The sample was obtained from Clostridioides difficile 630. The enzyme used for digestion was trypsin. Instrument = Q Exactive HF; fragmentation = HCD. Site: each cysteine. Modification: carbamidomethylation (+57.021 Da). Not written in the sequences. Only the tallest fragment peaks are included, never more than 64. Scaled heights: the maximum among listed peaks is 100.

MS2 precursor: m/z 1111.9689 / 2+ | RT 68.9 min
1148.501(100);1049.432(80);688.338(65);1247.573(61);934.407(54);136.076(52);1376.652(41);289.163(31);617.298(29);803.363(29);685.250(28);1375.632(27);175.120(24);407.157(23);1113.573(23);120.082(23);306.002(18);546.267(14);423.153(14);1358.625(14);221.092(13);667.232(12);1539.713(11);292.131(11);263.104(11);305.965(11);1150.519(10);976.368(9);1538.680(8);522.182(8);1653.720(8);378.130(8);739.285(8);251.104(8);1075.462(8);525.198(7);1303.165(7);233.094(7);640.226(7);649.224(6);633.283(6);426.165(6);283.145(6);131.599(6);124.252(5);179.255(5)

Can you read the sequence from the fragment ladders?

Precursor m/z 1111.9689, charge 2+, neutral mass 2221.923 Da.

Starting from water plus a proton (19.018), the y series reads from the C-terminus:
y1 175.120: +156.102 = R
y2 289.163: +114.043 = N
y4 546.267: +257.104 = possibly A + W, or E + Q (order not shown)
y5 617.298: +71.031 = A
y6 688.338: +71.040 = A
y7 803.363: +115.025 = D
y8 934.407: +131.044 = M
y9 1049.432: +115.025 = D
y10 1148.501: +99.069 = V
y11 1247.573: +99.072 = V
y12 1375.632: +128.059 = Q
y13 1538.680: +163.048 = Y
y14 1653.720: +115.040 = D
Delta mass, final y ion to intact peptide (MH+): 569.21 = an open gap

The b ions, taken from the N-terminus, build up from a proton (1.007):
b2 221.092: +220.085 = possibly G + Y (order not shown)
b4 423.153: +202.061 = possibly A + M, or D + S (order not shown)
b6 685.250: +262.097 = possibly D + F, or M + M (order not shown)
b8 976.368: +291.118 = possibly Q + Y (order not shown)

b 423.153 plus y 1653.720 differs from the neutral mass plus two protons by 147.06 = F

Reading, N- to C-terminus: {220.085}{202.061}FDYQVVDMDAA{257.104}NR (unresolved stretches are given as masses).

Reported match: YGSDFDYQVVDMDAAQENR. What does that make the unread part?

220.085: YG, 220.085 by calculation
202.061: SD, 202.059 by calculation
257.104: QE, 257.101 by calculation
Peptide mass: 2221.922 Da (calculated).

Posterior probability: 0.99
Peak identities: imm. F (120.082), imm. Y (136.076), y1 (175.120), b2 (221.092), DF internal (263.104), y2 (289.163), YQ internal (292.131), DFD internal (378.130), DYQ internal (407.157), b4 (423.153), FDY internal (426.165), y4 (546.267), y5 (617.298), b6-H2O (667.232), b6 (685.250), y6 (688.338), y7 (803.363), y8 (934.407), b8 (976.368), y9 (1049.432), y10 (1148.501), y11 (1247.573), y12 (1375.632), y13 (1538.680), y14 (1653.720)